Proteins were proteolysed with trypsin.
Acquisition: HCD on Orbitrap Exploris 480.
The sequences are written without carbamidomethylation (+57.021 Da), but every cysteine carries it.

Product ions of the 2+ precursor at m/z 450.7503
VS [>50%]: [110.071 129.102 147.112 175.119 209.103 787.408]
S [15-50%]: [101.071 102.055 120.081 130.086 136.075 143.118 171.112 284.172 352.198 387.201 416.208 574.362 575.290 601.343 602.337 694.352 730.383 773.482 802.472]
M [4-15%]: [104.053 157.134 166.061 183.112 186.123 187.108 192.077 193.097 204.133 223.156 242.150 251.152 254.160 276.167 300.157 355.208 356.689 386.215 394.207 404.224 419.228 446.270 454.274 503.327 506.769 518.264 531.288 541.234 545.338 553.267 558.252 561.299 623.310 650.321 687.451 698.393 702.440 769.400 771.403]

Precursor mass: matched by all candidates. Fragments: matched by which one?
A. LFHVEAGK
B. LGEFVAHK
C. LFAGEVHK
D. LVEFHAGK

B, peptide LGEFVAHK. Matched ions (b and y): 4 for A, 10 for B, 5 for C and 4 for D.

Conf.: confident
Ion assignments:
- y1-H2O, 129.102
- y7, 787.408
- H immonium, 110.071
- y1, 147.112
- b2, 171.112
- E immonium, 102.055
- F immonium, 120.081
- y1-NH3, 130.086
- y2, 284.172
- y5, 601.343
- a2, 143.118
- y6, 730.383
- y3, 355.208
- y4, 454.274
- b3, 300.157
- y7-H2O, 769.400
- y7++, 394.207
- y6-H2O++, 356.689